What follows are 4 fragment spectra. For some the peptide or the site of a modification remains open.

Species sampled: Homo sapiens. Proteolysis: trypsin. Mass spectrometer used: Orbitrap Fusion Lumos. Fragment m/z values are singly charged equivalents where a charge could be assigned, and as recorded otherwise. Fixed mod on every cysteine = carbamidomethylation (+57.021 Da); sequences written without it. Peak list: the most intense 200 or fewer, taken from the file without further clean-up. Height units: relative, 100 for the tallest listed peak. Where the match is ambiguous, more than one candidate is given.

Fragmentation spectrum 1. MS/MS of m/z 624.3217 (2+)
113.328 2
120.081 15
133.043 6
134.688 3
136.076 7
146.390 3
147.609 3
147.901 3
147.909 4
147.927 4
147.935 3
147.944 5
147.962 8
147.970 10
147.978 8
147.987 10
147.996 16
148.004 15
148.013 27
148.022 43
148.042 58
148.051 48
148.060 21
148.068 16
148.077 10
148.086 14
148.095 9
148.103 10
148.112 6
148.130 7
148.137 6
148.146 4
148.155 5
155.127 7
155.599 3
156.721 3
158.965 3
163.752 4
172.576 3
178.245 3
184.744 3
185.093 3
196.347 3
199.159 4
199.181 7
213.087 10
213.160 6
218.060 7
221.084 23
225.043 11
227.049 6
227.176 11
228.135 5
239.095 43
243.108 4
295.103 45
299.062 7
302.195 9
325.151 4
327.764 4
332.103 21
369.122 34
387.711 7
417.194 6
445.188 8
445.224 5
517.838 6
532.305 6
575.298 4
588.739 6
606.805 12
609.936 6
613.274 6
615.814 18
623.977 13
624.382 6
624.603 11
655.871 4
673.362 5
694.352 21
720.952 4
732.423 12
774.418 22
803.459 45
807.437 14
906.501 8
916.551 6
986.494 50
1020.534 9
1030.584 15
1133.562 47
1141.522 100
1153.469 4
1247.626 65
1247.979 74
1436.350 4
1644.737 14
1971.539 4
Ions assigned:
* 155.127 = y1 +K[Label:13C(6)15N(2)]
* 302.195 = y2 +F
* 532.305 = y4 +MV
* 732.423 = y6 +SI
* 803.459 = y7 +A
* 916.551 = y8 +I
* 1030.584 = y9 +N
* 218.060 = b2 +CG
* 332.103 = b3 +N
* 445.188 = b4 +I
* 133.043 = a1
* 417.194 = a4
* 615.814 = precursor-17^2+
* 120.081 = imm. F
Candidate: CGNIASIMVFK[Label:13C(6)15N(2)]
Probability correct: 85%
Mods: a heavy SILAC label on K11
Chemical formula: C48[13C]6H90N12[15N]2O15S2

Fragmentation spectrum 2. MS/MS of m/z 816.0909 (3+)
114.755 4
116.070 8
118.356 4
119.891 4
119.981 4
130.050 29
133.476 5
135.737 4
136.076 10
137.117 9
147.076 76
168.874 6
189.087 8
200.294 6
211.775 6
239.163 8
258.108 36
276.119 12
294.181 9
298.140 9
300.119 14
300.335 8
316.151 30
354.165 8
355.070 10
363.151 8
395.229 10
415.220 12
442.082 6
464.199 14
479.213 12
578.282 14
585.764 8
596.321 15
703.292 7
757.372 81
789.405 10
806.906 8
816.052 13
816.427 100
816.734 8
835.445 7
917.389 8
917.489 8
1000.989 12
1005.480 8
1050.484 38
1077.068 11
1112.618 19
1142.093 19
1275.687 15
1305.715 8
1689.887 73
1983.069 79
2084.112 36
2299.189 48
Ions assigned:
* 147.076 = y1 +Q
* 276.119 = y2 +E
* 363.151 = y3 +S
* 464.199 = y4 +T
* 757.372 = y7 +PPV
* 316.151 = b3 +VSE
* 415.220 = b4 +V
* 578.282 = b5 +Y
* 1689.887 = b14
* 1983.069 = b17 +PPV
* 2084.112 = b18 +T
* 130.050 = y1-17
* 258.108 = y2-18
* 298.140 = b3-18
* 1077.068 = b19-18^2+
* 1142.093 = b20-17^2+
* 189.087 = internal TS
* 294.181 = internal PPV
* 395.229 = internal PPVT
* 479.213 = internal SEVY
* 136.076 = imm. Y
Candidate: VSEVYPEK[Label:13C(6)15N(2)]EELK[Label:13C(6)15N(2)]ELPPVTSEQ
Probability correct: 90%
Mods: a heavy SILAC label on K8 and a heavy SILAC label on K12
Chemical formula: C96[13C]12H172N20[15N]4O39

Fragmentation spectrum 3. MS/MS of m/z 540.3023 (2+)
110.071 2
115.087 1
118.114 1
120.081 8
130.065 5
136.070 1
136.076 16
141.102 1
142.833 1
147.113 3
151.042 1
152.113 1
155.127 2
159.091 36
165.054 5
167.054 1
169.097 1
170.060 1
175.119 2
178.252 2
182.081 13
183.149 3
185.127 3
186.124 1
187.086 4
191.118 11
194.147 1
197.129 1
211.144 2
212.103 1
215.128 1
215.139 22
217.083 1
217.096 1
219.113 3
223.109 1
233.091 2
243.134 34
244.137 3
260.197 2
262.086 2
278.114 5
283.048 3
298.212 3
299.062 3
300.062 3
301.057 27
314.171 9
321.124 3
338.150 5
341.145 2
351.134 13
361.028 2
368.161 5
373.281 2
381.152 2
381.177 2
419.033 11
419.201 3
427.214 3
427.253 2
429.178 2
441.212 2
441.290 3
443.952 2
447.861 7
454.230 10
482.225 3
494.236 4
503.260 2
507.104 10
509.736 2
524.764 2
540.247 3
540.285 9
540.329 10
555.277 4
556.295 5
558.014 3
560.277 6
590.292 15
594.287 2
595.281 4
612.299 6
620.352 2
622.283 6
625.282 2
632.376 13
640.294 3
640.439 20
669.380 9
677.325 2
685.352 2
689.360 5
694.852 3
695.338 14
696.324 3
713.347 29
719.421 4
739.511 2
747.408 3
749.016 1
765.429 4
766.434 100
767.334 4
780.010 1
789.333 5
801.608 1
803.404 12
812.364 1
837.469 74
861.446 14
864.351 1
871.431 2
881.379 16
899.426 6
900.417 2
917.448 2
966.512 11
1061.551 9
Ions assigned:
* 185.127 = y1 +R[Label:13C(6)15N(4)]
* 298.212 = y2 +L
* 427.253 = y3 +E
* 556.295 = y4 +E
* 669.380 = y5 +L
* 766.434 = y6 +P
* 837.469 = y7 +A
* 966.512 = y8 +E
* 243.134 = b2 +LE
* 314.171 = b3 +A
* 215.139 = a2
* 244.137 = b2 M+1
Candidate: LEAPLEELR[Label:13C(6)15N(4)]
Probability correct: 99%
Mods: a heavy SILAC label on R9
Chemical formula: C41[13C]6H80N8[15N]4O16

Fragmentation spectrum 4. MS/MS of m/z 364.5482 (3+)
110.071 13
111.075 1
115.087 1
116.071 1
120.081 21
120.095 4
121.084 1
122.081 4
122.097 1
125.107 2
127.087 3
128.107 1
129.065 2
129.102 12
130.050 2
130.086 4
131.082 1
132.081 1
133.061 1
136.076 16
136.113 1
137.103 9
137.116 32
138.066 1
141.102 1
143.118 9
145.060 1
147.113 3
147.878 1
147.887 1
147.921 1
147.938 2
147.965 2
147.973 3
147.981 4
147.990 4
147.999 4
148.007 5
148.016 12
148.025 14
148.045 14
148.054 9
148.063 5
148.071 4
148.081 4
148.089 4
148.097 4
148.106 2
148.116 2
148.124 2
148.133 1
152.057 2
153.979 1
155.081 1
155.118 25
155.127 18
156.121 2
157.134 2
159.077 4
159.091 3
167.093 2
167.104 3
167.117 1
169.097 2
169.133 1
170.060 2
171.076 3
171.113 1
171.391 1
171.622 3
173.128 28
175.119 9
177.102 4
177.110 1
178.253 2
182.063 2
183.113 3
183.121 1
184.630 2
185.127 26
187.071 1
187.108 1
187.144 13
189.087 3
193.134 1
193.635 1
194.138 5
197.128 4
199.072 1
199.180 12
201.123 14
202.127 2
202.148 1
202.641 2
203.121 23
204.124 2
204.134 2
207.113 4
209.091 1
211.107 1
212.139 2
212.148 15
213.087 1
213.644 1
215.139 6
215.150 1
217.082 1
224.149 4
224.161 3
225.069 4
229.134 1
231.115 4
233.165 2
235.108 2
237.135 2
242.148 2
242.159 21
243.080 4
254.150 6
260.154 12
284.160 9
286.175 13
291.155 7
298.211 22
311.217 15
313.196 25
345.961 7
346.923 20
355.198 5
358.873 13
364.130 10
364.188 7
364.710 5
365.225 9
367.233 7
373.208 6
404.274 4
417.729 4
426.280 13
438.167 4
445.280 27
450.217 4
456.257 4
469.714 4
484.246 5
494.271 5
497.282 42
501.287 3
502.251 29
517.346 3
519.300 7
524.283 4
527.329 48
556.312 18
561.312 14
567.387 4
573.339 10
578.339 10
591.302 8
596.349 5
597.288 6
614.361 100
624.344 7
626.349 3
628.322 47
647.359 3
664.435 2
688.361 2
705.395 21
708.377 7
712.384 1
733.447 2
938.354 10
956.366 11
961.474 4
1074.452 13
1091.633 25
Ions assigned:
* 185.127 = y1 +R[Label:13C(6)15N(4)]
* 298.211 = y2 +L
* 445.280 = y3 +F
* 573.339 = y4 +Q
* 688.361 = y5 +D
* 404.274 = b3 +R[Label:13C(6)15N(4)]K[Label:13C(6)15N(2)]T
* 202.641 = b3^2+
* 519.300 = b4 +D
* 260.154 = b4^2+
* 647.359 = b5 +Q
* 167.117 = y1-18
* 556.312 = y4-17
* 193.635 = b3-18^2+
* 501.287 = b4-18
* 358.873 = precursor-17^3+
* 1091.633 = precursor
* 120.081 = imm. F
* 121.084 = imm. F M+1
Candidate: R[Label:13C(6)15N(4)]K[Label:13C(6)15N(2)]TDQFLR[Label:13C(6)15N(4)]
Probability correct: 55%